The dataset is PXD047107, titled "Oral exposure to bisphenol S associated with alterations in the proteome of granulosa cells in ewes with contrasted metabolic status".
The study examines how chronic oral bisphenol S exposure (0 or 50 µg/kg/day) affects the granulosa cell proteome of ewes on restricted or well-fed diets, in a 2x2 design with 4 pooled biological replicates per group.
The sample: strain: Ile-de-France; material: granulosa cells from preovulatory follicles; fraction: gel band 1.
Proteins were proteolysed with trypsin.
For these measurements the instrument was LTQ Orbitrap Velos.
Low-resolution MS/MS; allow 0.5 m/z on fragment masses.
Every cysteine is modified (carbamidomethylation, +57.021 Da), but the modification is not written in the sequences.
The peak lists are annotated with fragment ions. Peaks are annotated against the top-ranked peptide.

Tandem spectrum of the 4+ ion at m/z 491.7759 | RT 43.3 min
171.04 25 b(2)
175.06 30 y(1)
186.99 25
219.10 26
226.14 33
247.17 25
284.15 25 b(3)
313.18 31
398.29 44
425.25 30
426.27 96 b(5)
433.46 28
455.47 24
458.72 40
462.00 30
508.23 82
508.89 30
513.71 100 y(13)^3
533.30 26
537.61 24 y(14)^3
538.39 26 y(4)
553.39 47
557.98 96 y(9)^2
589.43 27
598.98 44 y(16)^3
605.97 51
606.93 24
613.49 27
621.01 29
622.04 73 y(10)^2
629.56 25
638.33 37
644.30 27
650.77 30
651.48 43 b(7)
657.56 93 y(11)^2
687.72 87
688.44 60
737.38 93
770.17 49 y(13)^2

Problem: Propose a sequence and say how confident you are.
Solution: LGLAAPQAQVVLHQPEHR, almost certain, 99%

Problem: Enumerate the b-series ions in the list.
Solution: b2, b3, b5 and b7.

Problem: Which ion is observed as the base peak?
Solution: You are looking at y(13)^3 at m/z 513.71, which corresponds to the last 13 residues (PQAQVVLHQPEHR), charge 3+.

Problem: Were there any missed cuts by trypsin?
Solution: It has none.

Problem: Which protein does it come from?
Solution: Solute carrier family 38 member 10 (SLC38A10, A0AC11CNZ9), residues 926 to 943; number of other genes with the same peptide: 1.